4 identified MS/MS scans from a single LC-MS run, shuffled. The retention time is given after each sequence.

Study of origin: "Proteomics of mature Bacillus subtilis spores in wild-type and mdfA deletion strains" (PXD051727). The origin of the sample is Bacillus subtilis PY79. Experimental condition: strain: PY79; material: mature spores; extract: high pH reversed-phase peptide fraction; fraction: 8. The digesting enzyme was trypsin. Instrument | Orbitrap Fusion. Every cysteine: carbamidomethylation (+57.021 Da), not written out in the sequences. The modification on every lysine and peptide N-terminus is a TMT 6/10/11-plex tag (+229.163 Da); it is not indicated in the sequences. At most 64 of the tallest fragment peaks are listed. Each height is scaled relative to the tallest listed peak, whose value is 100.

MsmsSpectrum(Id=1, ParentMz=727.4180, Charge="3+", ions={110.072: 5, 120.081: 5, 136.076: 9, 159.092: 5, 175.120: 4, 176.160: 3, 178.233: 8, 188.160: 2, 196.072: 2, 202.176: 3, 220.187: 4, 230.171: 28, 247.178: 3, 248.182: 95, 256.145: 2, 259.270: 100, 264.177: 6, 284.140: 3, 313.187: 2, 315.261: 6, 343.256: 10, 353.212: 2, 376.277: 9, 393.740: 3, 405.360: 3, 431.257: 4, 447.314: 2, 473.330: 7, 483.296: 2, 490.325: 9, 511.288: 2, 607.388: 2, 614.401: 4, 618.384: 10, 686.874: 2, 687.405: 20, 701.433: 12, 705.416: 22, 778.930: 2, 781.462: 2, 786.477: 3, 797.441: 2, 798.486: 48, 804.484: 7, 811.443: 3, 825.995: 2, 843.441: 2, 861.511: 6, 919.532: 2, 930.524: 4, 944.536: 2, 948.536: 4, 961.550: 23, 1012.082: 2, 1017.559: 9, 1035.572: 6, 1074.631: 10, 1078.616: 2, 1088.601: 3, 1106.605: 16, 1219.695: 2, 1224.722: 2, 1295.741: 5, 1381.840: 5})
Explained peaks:
175.120 y1
614.401 y6
701.433 y7
798.486 y8
961.550 y9
1074.631 y10
343.256 b1
490.325 b2
618.384 b3
705.416 b4
804.484 b5
861.511 b6
948.536 b7
1035.572 b8
1106.605 b9
1219.695 b10
781.462 y8-NH3
687.405 b4-H2O
786.477 b5-H2O
930.524 b7-H2O
1017.559 b8-H2O
1088.601 b9-H2O
315.261 a1
1078.616 a9
511.288 PSGVGL internal
120.081 immonium F
136.076 immonium Y
230.171 tag ion
Call: LFQSVGSSAIYPSGVGLIR, probability 0.90
tR = 90.9 min

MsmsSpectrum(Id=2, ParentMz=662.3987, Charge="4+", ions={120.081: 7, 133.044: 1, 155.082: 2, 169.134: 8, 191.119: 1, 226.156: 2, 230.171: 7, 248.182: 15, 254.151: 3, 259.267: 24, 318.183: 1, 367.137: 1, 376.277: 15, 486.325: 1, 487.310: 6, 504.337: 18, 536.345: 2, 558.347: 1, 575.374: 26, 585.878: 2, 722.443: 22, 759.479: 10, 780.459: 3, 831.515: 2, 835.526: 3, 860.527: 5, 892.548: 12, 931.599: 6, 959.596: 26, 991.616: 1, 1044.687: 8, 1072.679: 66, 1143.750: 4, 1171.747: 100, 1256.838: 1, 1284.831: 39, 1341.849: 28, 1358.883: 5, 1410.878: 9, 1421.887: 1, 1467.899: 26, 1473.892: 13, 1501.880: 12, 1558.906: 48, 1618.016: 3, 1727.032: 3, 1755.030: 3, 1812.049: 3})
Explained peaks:
376.277 y1
504.337 y2
575.374 y3
722.443 y4
835.526 y5
892.548 y6
991.616 y7
759.479 b3
860.527 b4
959.596 b5
1072.679 b6
1171.747 b7
1284.831 b8
1341.849 b9
1501.880 b10
1558.906 b11
1755.030 b13
1812.049 b14
486.325 y2-H2O
487.310 y2-NH3
558.347 y3-NH3
931.599 a5
1044.687 a6
1143.750 a7
1256.838 a8
1473.892 a10
1727.032 a13
155.082 GP internal
254.151 GPV internal
318.183 GLF internal
120.081 immonium F
133.044 immonium C(cam)
230.171 tag ion
Call: KGDTVIVLGCGPVGLFAQK, probability 0.99
tR = 87.6 min

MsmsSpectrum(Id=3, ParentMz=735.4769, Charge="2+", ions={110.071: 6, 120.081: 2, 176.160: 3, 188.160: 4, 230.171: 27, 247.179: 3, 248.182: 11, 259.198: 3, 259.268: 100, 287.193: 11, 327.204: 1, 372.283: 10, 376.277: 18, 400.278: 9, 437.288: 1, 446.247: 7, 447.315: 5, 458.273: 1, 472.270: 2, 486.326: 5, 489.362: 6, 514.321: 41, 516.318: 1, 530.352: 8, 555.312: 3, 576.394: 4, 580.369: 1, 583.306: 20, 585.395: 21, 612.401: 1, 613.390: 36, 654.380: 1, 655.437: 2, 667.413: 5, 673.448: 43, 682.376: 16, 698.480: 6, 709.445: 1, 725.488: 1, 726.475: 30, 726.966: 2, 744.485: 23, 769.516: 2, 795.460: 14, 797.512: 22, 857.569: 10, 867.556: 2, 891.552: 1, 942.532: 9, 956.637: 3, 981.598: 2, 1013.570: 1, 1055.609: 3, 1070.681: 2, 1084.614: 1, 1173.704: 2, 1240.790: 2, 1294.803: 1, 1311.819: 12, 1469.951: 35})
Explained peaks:
376.277 y1
489.362 y2
576.394 y3
673.448 y4
744.485 y5
857.569 y6
956.637 y7
1070.681 y8
287.193 b1
400.278 b2
514.321 b3
613.390 b4
726.475 b5
797.512 b6
981.598 b8
655.437 y4-H2O
709.445 b5-NH3
259.198 a1
372.283 a2
486.326 a3
585.395 a4
698.480 a5
769.516 a6
726.966 p-NH3++
1469.951 p
327.204 LNV internal
230.171 tag ion
Call: GLNVIAPSLK, probability 0.99
tR = 68.2 min

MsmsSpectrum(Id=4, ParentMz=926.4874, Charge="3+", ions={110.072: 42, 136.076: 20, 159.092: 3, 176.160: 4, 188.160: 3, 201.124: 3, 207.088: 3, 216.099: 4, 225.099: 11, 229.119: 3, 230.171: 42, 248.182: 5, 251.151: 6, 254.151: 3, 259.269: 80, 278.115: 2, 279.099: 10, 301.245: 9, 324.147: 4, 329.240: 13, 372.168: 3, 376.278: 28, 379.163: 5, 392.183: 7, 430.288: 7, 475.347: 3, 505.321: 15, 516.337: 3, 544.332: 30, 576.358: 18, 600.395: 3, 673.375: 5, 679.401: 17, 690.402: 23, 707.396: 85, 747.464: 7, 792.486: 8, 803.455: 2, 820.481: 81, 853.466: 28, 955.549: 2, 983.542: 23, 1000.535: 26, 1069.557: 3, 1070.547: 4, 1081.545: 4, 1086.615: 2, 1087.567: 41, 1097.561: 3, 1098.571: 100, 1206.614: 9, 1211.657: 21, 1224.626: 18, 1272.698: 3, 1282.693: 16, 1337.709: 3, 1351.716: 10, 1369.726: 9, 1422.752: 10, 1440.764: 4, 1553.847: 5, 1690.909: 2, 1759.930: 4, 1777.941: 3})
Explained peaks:
376.278 y1
505.321 y2
576.358 y3
690.402 y4
853.466 y5
1000.535 y6
1087.567 y7
1224.626 y8
1337.709 y9
329.240 b1
430.288 b2
544.332 b3
707.396 b4
820.481 b5
983.542 b6
1098.571 b7
1211.657 b8
1282.693 b9
1369.726 b10
1440.764 b11
1553.847 b12
1690.909 b13
1777.941 b14
673.375 y4-NH3
1069.557 y7-H2O
1070.547 y7-NH3
1206.614 y8-H2O
803.455 b5-NH3
1081.545 b7-NH3
1351.716 b10-H2O
1422.752 b11-H2O
1759.930 b14-H2O
301.245 a1
516.337 a3
679.401 a4
792.486 a5
955.549 a6
201.124 DL-CO internal
207.088 HS-H2O internal
216.099 TN internal
225.099 HS internal
229.119 DL internal
251.151 LH internal
278.115 NY internal
279.099 YD internal
372.168 HSF internal
379.163 TNY internal
392.183 IYD internal
110.072 immonium H
136.076 immonium Y
230.171 tag ion
Call: VTNYIYDLASALHSFYNAEK, probability 0.99
tR = 113.0 min